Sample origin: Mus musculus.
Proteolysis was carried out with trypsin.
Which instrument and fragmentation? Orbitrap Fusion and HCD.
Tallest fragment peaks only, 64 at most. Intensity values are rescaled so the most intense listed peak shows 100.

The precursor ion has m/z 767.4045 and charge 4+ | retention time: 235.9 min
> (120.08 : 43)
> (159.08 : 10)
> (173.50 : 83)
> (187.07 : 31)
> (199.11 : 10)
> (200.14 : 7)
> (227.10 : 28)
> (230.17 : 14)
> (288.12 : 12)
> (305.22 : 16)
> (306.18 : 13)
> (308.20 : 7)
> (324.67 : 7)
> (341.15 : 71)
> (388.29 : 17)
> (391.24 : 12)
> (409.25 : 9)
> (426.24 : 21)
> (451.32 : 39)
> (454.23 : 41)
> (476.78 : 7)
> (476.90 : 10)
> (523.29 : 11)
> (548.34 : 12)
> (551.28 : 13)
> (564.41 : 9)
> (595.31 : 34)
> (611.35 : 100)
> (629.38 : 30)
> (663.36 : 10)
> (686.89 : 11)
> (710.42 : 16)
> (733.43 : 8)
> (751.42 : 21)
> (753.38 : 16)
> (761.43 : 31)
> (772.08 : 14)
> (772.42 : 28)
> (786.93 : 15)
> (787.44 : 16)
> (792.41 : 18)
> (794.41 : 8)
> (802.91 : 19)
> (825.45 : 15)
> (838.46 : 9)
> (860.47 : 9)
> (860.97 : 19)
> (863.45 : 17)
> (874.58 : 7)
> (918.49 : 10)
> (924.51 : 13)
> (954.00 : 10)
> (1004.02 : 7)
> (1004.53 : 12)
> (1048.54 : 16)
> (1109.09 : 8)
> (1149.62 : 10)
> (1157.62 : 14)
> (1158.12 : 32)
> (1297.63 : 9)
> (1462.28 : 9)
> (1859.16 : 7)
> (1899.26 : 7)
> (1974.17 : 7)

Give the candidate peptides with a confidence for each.
  DAIPENLPPLTADFAEDK(tmtpro)DVC(cam)K(tmtpro) (very high)

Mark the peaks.
* 451.32 = y1
* 611.35 = y2
* 306.18 = y2²⁺
* 710.42 = y3
* 825.45 = y4
* 629.38 = y5²⁺
* 686.89 = y6²⁺
* 751.42 = y7²⁺
* 786.93 = y8²⁺
* 860.47 = y9²⁺
* 1004.02 = y12²⁺
* 1109.09 = y14²⁺
* 1157.62 = y15²⁺
* 772.08 = y15³⁺
* 187.07 = b2
* 753.38 = b7
* 159.08 = a2
* 288.12 = internal TAD
* 308.20 = internal LPP
* 341.15 = internal PEN
* 409.25 = internal PPLT
* 454.23 = internal IPEN
* 551.28 = internal PENLP
* 595.31 = internal PPLTAD
* 663.36 = internal DK(tmtpro)D
* 792.41 = internal EDK(tmtpro)D
* 120.08 = immonium F
* 305.22 = tag ion
* 772.42 = y15³⁺ isotope
* 787.44 = y8²⁺ isotope
* 1004.53 = y12²⁺ isotope
* 1158.12 = y15²⁺ isotope